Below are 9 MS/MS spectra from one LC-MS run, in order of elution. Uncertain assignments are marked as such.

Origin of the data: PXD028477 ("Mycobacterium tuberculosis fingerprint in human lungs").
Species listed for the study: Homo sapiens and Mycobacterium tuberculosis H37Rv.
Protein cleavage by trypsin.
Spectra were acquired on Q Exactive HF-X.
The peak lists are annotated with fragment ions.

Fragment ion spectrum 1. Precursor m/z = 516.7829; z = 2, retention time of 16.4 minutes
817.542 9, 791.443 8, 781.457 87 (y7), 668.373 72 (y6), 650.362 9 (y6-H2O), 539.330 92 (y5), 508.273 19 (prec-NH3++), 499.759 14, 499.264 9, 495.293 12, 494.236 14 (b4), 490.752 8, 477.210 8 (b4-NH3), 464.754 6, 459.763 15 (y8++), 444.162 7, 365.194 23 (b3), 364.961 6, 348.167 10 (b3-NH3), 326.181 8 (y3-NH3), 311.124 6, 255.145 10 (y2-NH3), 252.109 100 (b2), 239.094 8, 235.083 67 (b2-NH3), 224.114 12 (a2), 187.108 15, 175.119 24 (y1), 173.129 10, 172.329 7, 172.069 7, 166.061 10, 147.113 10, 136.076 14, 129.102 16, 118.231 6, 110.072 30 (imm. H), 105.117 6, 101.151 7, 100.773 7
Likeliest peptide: NHIEPVAPR
Estimated probability: 99%
Modifications: none
Mass error: +0.0 ppm
Protein's organism: Mycobacterium tuberculosis

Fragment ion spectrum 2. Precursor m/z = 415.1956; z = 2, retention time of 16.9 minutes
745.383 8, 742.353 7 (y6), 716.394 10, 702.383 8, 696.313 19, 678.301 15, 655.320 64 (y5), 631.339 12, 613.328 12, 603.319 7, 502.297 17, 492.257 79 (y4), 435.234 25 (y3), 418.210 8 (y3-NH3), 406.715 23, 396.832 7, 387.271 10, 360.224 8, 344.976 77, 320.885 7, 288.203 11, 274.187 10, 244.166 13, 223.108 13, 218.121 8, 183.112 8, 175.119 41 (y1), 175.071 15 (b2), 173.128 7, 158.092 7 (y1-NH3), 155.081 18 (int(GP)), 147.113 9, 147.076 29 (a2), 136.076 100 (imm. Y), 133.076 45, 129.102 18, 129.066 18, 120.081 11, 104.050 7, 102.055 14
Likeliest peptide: SSYGPYR
Estimated probability: 99%
Modifications: none
Mass error: +0.0 ppm
Protein's organism: Homo sapiens

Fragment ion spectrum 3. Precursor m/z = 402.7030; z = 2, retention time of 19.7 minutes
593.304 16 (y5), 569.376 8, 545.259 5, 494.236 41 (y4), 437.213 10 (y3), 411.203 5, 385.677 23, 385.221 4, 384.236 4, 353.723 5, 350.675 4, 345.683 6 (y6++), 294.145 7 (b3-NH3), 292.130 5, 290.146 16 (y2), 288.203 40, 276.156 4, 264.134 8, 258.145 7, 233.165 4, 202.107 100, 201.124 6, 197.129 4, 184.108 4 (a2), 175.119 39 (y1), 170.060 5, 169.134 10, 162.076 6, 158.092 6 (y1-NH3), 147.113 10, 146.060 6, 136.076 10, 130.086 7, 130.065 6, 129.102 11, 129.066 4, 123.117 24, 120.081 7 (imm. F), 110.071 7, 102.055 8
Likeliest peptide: NPVGFDR
Estimated probability: 99%
Modifications: none
Mass error: -1.4 ppm
Protein's organism: Mycobacterium tuberculosis

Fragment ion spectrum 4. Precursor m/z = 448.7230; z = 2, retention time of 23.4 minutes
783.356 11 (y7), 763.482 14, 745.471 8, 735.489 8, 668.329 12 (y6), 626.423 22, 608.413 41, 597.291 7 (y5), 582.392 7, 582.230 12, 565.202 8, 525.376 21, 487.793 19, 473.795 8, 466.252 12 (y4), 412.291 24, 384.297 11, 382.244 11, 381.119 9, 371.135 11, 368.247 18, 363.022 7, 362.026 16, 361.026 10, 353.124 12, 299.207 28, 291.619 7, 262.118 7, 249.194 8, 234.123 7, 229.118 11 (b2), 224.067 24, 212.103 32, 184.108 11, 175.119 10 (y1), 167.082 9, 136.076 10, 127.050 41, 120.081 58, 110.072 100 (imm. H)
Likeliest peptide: LDAMGHPR
Estimated probability: 90%
Modifications: none
Mass error: -2.2 ppm
Protein's organism: Mycobacterium tuberculosis

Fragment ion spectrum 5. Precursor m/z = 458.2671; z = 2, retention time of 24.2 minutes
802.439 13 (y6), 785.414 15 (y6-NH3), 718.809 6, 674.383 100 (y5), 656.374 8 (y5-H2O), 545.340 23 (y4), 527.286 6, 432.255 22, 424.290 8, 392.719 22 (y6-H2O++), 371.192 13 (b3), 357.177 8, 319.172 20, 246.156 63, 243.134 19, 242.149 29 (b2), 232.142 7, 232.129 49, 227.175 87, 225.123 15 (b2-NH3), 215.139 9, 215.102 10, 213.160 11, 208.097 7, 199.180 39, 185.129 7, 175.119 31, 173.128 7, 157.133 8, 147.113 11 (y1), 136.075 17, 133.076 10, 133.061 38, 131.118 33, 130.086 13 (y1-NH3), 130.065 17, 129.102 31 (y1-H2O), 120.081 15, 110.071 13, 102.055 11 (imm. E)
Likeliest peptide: LQEELRK
Estimated probability: 70%

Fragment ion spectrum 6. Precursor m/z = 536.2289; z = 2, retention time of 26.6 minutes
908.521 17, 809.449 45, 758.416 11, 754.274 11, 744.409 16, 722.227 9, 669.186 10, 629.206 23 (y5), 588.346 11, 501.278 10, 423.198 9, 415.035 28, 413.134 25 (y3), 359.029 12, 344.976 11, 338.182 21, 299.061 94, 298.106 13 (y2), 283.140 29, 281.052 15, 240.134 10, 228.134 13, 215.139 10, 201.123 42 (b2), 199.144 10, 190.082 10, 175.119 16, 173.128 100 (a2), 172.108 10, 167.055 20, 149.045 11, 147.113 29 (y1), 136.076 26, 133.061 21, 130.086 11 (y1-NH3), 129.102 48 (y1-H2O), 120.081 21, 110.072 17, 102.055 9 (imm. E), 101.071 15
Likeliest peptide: SLLESEDC(+47.98)K
Estimated probability: 90%
Modifications: trioxidation on C8
Mass error: -0.5 ppm

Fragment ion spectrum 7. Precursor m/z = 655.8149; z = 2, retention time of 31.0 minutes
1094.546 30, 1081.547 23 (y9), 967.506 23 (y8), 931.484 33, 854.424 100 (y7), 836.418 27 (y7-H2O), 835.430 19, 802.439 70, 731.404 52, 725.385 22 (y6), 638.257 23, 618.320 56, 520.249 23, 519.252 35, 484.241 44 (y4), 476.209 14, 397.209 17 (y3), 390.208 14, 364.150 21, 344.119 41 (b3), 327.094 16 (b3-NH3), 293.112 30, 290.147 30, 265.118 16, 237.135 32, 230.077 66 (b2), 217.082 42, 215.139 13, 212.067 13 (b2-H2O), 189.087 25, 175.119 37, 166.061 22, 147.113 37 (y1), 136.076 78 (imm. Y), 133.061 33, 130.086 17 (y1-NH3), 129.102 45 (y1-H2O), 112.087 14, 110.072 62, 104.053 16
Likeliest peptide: DNNIEQISSYK
Estimated probability: 99%
Modifications: none
Mass error: +0.2 ppm
Protein's organism: Homo sapiens

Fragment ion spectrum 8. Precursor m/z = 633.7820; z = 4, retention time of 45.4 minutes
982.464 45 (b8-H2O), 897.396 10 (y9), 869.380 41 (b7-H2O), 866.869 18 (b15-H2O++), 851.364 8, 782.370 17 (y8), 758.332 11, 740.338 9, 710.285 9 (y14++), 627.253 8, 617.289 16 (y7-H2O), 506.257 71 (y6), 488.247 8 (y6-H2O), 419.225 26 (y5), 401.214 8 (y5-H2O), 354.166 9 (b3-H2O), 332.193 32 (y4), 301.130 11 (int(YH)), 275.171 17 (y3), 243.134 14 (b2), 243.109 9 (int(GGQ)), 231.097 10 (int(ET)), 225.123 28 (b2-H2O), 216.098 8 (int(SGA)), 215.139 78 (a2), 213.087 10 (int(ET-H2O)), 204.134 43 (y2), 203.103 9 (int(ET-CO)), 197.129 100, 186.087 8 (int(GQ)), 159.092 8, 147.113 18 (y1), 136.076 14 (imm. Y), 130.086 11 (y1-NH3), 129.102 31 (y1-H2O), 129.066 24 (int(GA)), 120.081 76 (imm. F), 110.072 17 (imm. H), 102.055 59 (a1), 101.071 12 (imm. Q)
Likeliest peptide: EIETYHNLLEGGQEDFESSGAGK and a sodium ion in place of a proton (+21.982 Da), position not fixed by the fragments
Estimated probability: 40%

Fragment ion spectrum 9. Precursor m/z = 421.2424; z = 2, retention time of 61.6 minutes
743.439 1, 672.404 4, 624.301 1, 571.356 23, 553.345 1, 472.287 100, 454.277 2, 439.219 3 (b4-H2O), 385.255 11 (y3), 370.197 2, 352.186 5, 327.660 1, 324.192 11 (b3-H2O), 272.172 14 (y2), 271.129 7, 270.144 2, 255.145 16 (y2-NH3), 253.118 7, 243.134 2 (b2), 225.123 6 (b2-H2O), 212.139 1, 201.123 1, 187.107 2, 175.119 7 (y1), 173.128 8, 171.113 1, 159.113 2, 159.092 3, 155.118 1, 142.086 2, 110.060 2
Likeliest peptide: ELVDLPR
Estimated probability: 95%
Modifications: none
Mass error: -0.3 ppm
Protein's organism: Mycobacterium tuberculosis